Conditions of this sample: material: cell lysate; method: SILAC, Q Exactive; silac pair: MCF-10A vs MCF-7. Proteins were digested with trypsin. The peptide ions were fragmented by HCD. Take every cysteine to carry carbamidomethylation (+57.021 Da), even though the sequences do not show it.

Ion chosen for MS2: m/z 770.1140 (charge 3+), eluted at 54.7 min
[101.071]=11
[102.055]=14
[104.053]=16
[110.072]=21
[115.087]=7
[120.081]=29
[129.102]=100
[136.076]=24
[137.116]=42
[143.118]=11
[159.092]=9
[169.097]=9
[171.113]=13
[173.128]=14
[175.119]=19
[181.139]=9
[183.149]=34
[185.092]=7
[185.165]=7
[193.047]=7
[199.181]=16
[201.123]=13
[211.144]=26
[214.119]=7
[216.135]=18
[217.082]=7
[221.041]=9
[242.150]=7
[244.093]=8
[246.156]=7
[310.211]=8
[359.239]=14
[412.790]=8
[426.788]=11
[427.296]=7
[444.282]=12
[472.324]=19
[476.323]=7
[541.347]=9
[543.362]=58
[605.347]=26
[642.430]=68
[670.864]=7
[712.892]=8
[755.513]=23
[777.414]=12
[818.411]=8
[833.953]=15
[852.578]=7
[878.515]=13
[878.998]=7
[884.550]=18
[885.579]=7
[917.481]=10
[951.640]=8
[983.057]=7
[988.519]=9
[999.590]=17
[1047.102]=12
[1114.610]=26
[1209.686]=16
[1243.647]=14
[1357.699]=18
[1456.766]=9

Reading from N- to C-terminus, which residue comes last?
Residue: arginine (R).

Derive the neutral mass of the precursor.
Taking the proton mass 1.00728 off the m/z and then multiplying by 3 gives 2307.320 Da.

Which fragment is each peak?
* 642.430 = b6
* 543.362 = y5
* 183.149 = LP-CO internal
* 211.144 = LP internal
* 1114.610 = y10
* 755.513 = y7
* 472.324 = y4
* 175.119 = y1
* 216.135 = b2
* 884.550 = y8
* 1357.699 = y12
* 999.590 = y9
* 833.953 = b15++
* 359.239 = y3
* 1243.647 = y11
* 102.055 = imm. E
* 171.113 = VA internal
* 1047.102 = y19++
* 777.414 = b14++
* 143.118 = VA-CO internal
* 426.788 = b8++
* 1456.766 = y13
* 712.892 = b13++
* 310.211 = PIV internal
* 244.093 = NE internal
* 951.640 = b9
* 246.156 = y2
* 476.323 = b9++
* 983.057 = y18++
* 214.119 = VN internal

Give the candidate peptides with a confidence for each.
SKKGKLPIVNEDDELVAIIAR (99%)

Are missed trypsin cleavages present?
Missed after K2, K3 and K5; count 3.

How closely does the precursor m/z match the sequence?
Since the calculated m/z is 770.1127, the error works out to +1.7 ppm.